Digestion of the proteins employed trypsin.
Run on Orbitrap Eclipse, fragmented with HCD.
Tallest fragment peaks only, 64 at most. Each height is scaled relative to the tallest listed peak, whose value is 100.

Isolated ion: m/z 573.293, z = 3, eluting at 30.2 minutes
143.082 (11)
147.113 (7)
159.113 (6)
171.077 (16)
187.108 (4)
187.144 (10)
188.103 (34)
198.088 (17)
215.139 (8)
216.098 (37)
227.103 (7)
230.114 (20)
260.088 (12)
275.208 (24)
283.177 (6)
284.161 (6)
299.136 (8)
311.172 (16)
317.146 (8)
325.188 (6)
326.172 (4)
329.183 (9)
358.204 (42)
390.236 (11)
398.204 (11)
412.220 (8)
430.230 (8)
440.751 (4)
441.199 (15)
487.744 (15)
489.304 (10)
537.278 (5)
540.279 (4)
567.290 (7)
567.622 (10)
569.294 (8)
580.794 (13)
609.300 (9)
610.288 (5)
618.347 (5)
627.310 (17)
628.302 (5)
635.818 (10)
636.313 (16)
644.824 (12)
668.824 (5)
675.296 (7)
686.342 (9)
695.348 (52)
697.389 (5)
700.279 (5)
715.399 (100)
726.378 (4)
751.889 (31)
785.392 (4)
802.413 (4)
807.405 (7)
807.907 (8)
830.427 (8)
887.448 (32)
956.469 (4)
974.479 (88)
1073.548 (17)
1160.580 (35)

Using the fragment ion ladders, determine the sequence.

The precursor is at m/z 573.293, its charge is 3+, and its neutral mass is 1716.857 Da.

y fragments, read from the C-terminus, starting with one water and one proton (19.018):
y1 147.113: +128.095 = K
y2 275.208: +128.095 = K
y3 390.236: +115.028 = D
y4 489.304: +99.068 = V
y5 618.347: +129.043 = E
y6 715.399: +97.052 = P
y7 830.427: +115.028 = D
y8 887.448: +57.021 = G
y9 974.479: +87.031 = S
y10 1073.548: +99.069 = V
y11 1160.580: +87.032 = S
Interval from the last y ion to the full peptide (MH+): 557.28 = a stretch that the mass alone does not identify

Reading the b ions from the N-terminus, with a proton (1.007) as the start:
b2 216.098: +215.091 = a mass that would fit N + T, or Q + S
b3 329.183: +113.085 = L/I
b4 430.230: +101.047 = T

Across the two ladders, b 430.230 to the complement of y 1160.580: 128.06 = Q

These steps get as far as [215.091]LTQSVSGDPEVDKK, leaving the gaps open. I and L are not distinguished.

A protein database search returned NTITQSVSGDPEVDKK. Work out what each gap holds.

215.091 = NT (calculated 215.091)
The whole peptide comes to 1716.853 Da, against 1716.857 measured.

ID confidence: confident
Annotation: 147.113 is y1, 187.108 is y3-NH3^2+, 187.144 is internal-TI-CO, 188.103 is a2, 198.088 is b2-H2O, 215.139 is internal-TI, 216.098 is b2, 227.103 is internal-PE, 230.114 is internal-TQ, 260.088 is internal-SGD, 275.208 is y2, 299.136 is internal-TQS-H2O, 311.172 is b3-H2O, 317.146 is internal-TQS, 326.172 is internal-PEV, 329.183 is b3, 358.204 is y6^2+, 390.236 is y3, 412.220 is b4-H2O, 430.230 is b4, 441.199 is internal-DPEV, 487.744 is y9^2+, 489.304 is y4, 537.278 is y10^2+, 540.279 is b5-H2O, 567.290 is precursor-H2O^3+, 567.622 is precursor-NH3^3+, 569.294 is internal-PEVDK, 580.794 is y11^2+, 618.347 is y5, 627.310 is b6-H2O, 635.818 is y12-H2O^2+, 636.313 is y12-NH3^2+, 644.824 is y12^2+, 686.342 is y13-H2O^2+, 695.348 is y13^2+, 697.389 is y6-H2O, 715.399 is y6, 726.378 is b7-H2O, 751.889 is y14^2+, 802.413 is y15^2+, 830.427 is y7, 887.448 is y8, 956.469 is y9-H2O, 974.479 is y9, 1073.548 is y10, 1160.580 is y11